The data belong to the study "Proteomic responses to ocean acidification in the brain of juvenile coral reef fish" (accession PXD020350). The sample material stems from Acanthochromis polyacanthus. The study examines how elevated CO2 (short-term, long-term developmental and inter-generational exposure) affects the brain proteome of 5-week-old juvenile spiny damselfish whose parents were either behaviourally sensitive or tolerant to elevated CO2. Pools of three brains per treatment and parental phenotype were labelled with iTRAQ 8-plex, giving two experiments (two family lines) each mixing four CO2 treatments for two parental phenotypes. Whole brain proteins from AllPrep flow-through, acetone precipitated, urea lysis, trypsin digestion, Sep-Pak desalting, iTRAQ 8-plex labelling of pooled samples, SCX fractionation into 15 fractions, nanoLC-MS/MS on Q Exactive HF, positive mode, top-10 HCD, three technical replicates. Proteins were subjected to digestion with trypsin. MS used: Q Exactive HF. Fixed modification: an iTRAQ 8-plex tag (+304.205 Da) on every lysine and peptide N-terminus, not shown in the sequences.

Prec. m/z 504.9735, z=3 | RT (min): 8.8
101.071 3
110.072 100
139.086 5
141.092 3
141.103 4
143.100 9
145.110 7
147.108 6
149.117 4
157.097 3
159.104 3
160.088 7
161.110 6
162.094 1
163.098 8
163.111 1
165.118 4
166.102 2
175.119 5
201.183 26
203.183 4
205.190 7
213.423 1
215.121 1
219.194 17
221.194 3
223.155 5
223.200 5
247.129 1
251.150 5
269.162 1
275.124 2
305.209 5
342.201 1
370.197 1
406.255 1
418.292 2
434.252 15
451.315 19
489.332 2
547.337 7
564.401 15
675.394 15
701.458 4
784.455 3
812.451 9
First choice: EIQHHLK
Reliability: 99%
Next best: none close
Modified residues: only the fixed ones; Precursor error: -3.1 ppm; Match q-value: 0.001; Order taken from the database: none
Fragment annotation: 451.315 (y1); 564.401 (y2); 701.458 (y3); 434.252 (b1); 547.337 (b2); 675.394 (b3); 812.451 (b4); 406.255 (a1); 784.455 (a4); 223.155 (internal-HL-CO); 247.129 (internal-HH-CO); 251.150 (internal-HL); 275.124 (internal-HH); 101.071 (Q immonium); 110.072 (H immonium); 305.209 (intact tag)